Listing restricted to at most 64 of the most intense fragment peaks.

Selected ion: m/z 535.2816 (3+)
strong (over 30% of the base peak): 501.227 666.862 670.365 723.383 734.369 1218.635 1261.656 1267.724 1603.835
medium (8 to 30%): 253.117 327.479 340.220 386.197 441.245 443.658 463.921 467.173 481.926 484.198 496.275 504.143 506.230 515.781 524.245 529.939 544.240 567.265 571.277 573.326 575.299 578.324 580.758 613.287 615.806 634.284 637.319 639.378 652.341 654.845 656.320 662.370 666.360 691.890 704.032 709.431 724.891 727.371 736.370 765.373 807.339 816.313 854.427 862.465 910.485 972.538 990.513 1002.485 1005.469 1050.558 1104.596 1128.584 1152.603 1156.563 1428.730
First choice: [+57.0215]-TNLDLQKPLETM[+15.9949]K
ID confidence: 0.90
Modified residues: carbamidomethylation on the N-terminus and oxidation on M12; Molecular formula: C68H118N18O24S; Precursor error: -3.6 ppm; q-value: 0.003; Stretches of unproven order: L9-K13
Ion assignments: 637.319 (y5) | 734.369 (y6 +P) | 862.465 (y7 +K) | 990.513 (y8 +Q) | 1218.635 (y10 +DL) | 666.360 (y11 2+ +L) | 723.383 (y12 2+ +N) | 386.197 (b3 +[+57.0215]-TNL) | 501.227 (b4 +D) | 506.230 (y4-H2O) | 1267.724 (y11-CH4SO) | 1428.730 (y12-NH3) | 484.198 (b4-NH3) | 1603.835 (precursor)

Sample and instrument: Protease: trypsin. Instrument: timsTOF Pro.